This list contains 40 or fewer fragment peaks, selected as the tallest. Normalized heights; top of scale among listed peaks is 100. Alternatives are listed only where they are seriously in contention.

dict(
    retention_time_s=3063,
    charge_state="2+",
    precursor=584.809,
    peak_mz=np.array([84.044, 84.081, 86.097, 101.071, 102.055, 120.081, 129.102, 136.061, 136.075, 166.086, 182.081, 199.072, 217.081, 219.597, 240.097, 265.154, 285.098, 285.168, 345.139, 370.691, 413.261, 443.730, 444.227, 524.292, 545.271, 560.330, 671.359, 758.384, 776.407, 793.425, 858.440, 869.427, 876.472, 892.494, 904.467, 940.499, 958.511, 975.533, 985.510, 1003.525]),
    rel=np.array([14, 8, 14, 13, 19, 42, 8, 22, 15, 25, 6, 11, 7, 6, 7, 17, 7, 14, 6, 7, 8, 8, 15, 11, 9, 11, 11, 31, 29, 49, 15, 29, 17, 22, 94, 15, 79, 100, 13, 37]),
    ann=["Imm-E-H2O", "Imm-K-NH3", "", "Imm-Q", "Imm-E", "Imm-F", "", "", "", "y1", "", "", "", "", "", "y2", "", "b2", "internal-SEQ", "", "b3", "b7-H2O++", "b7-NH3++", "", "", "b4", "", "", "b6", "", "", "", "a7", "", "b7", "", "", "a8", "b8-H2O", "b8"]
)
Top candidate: RQKFSEQVF
ID confidence: near certain, 99%
Modifications: none
Chemical formula: C53H81N15O15
Calculated monoisotopic mass: 1167.6037 Da
Protein's organism: Homo sapiens
Order taken from the database: R1-Q2, S5-E6

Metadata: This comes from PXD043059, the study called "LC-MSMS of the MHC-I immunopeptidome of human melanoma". The sample analysed here came from Homo sapiens. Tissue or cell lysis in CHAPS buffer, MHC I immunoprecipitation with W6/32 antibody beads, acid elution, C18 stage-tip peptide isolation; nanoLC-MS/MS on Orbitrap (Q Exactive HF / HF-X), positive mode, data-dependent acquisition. Recorded for this sample: extract: MHC class I immunoprecipitated peptides. The analysis was done without digesting the sample with a protease.